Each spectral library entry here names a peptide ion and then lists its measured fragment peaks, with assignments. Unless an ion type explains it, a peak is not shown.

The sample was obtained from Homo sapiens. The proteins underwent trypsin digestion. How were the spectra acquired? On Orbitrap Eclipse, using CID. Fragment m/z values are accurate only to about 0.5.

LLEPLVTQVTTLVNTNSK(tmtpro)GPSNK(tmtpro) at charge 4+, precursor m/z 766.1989
356.2|21 = b3
375.3|31 = y4²⁺
451.3|54 = y1
565.5|33 = y2
585.6|27 = y11³⁺
619.9|51 = y6²⁺
665.4|45 = b6
704.4|21 = b13²⁺
720.5|44 = y8²⁺
732.5|22 = y4-NH3
749.4|69 = y4
750.5|20 = y4 13C
806.4|93 = y5
828.2|100 = y10²⁺
903.0|74 = y20³⁺
946.2|39 = y21³⁺
993.6|30 = b9
994.6|20 = b9 13C
1094.7|23 = b10
1128.9|21 = b18²⁺
1157.5|35 = b19²⁺
P(correct): 99%